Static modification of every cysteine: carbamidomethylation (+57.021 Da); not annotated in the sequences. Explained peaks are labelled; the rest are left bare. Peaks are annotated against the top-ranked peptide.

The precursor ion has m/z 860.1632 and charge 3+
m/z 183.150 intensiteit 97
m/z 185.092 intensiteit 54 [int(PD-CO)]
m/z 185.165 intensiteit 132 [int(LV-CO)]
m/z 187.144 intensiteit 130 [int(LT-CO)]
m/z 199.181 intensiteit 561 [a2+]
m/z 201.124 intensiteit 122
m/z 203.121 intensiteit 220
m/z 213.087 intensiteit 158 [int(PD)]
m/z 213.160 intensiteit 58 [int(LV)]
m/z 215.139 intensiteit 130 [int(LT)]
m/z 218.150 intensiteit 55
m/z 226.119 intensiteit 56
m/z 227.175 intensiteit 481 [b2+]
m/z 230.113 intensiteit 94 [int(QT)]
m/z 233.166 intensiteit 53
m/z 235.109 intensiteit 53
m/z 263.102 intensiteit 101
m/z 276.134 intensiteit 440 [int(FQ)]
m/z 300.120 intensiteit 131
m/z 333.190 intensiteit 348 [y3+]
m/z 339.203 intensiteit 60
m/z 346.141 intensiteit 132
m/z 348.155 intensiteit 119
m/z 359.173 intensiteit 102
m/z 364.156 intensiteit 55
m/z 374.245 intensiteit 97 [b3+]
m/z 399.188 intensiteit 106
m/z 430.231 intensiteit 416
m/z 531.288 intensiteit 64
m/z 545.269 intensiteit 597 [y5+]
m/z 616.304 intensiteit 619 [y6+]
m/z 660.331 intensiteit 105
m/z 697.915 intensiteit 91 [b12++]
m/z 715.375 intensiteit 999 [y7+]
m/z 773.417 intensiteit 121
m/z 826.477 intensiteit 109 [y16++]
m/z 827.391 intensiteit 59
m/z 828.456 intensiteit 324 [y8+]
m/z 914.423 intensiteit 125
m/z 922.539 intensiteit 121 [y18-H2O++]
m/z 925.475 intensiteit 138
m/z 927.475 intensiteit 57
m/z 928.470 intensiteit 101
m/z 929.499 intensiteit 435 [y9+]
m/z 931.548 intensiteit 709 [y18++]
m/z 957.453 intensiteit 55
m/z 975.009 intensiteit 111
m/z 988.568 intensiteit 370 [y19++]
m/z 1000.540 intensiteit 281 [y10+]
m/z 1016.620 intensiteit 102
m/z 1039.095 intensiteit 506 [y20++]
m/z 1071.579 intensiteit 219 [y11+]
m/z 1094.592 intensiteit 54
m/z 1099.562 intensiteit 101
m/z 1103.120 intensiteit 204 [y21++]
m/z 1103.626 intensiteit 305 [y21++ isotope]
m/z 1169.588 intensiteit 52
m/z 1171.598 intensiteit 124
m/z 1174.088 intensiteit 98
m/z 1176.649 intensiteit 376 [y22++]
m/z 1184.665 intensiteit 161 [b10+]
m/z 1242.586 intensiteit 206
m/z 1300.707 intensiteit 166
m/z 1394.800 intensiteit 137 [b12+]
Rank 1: LLFQTNPLTRPLLAATLVAPDASR (confident, 99%)
Chemical formula: C117H196N32O33; Monoisotopic mass: 2577.4643 Da; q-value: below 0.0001; Source protein: Glycosyl transferase, group 2 family protein (MXAN_7448, Q1CVM0); Protein positions: 253-276
Likely interfering peptide: YDAHPMSMVSSTVAALSSFYPDAK/3 at m/z 859.07, with y2+ 218.150, y4+ 430.231, y7+ 827.391, y8+ 914.423, y11+ 1169.588

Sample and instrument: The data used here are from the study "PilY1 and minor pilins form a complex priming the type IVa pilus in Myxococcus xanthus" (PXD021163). Taxon: Myxococcus xanthus DK 1622. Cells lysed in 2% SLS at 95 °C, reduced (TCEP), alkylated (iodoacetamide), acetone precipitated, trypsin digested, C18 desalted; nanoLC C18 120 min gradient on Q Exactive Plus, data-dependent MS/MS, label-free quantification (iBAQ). Sample details: strain: DK1622 derivative. The protease used was trypsin.